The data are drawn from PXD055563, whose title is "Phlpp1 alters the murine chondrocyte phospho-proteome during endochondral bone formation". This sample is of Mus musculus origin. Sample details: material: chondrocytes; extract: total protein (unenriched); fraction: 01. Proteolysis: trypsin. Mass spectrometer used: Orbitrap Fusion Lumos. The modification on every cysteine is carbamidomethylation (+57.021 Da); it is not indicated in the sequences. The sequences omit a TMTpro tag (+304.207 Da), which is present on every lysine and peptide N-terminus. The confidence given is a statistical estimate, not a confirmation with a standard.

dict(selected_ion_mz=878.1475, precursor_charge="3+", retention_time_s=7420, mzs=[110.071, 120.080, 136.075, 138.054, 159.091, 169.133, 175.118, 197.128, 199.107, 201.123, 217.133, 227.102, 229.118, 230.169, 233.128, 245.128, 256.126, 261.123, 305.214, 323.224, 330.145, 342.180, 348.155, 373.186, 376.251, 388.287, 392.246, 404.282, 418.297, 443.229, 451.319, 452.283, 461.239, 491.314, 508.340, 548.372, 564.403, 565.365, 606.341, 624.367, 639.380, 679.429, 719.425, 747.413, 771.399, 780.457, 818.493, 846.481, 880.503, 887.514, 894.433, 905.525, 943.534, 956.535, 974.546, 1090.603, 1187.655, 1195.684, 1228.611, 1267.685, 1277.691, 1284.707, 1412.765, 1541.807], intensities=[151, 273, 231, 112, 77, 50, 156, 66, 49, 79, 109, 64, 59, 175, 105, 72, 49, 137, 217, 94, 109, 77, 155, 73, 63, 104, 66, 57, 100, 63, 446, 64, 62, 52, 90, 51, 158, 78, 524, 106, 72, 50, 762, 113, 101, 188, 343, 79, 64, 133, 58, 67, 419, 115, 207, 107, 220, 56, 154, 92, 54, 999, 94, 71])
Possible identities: {"SVDLVSSVEGAPPFPVSLSWVR": "confident, 99%"}
Theoretical neutral mass: 2631.4233 Da
Precursor mass error: -1.0 ppm
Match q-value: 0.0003
Protein match: DmX-like protein 1 (Dmxl1, Q6PNC0)
Residues: 1199-1220
Organism: Mus musculus
Explained peaks: 120.080 = immonium F; 159.091 = immonium W; 169.133 = PV-CO internal; 175.118 = y1; 197.128 = PV internal; 201.123 = SL internal; 217.133 = PF-CO internal; 229.118 = DL internal; 245.128 = PF internal; 305.214 = cleaved tag; 342.180 = PPF internal; 373.186 = SWV internal; 392.246 = b1; 491.314 = b2; 606.341 = b3; 719.425 = b4; 747.413 = y6; 818.493 = b5; 846.481 = y7; 887.514 = b6-H2O; 905.525 = b6; 943.534 = y8; 974.546 = b7-H2O; 1090.603 = y9; 1187.655 = y10; 1267.685 = y11-NH3; 1277.691 = b10; 1284.707 = y11; 1412.765 = y13; 1541.807 = y14